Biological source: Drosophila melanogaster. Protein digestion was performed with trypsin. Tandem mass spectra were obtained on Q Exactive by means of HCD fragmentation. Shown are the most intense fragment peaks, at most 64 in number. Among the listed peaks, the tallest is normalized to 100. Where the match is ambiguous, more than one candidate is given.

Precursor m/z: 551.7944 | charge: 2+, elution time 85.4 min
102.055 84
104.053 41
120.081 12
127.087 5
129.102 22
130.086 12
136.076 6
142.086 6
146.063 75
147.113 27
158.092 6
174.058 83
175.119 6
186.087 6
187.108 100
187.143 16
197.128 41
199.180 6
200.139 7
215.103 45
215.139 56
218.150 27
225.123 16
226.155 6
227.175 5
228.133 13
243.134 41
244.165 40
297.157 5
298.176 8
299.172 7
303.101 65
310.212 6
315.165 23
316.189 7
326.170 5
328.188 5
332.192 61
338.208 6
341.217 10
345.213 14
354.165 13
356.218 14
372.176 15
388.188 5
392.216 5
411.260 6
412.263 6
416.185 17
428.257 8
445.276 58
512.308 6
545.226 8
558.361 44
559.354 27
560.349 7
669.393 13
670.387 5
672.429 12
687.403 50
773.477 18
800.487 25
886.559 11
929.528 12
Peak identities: 102.055 [imm. E] | 104.053 [imm. M] | 129.102 [y(1)-H2O] | 130.086 [y(1)-NH3] | 146.063 [a(1)] | 147.113 [y(1)] | 158.092 [internal NA-CO] | 174.058 [b(1)] | 186.087 [internal NA] | 199.180 [internal IL-CO] | 200.139 [y(2)-H2O] | 215.139 [internal EL-CO] | 218.150 [y(2)] | 225.123 [internal EL-H2O] | 227.175 [internal IL] | 228.133 [internal LN] | 243.134 [internal EL] | 299.172 [internal LNA] | 303.101 [b(2)] | 315.165 [y(3)-NH3] | 332.192 [y(3)] | 338.208 [internal LEI-H2O] | 341.217 [internal ILN] | 354.165 [internal ELE-H2O] | 356.218 [internal LEI] | 372.176 [internal ELE] | 388.188 [a(3)] | 416.185 [b(3)] | 445.276 [y(4)] | 545.226 [b(4)] | 558.361 [y(5)] | 669.393 [y(6)-H2O] | 687.403 [y(6)] | 800.487 [y(7)] | 929.528 [y(8)]
Match: [+42.0106]-MELEILNAK, fairly confident
Molecular formula: C48H83N11O16S
Theoretical neutral mass: 1101.5740 Da
Intensity explained: 69%
Order not shown by the fragments: none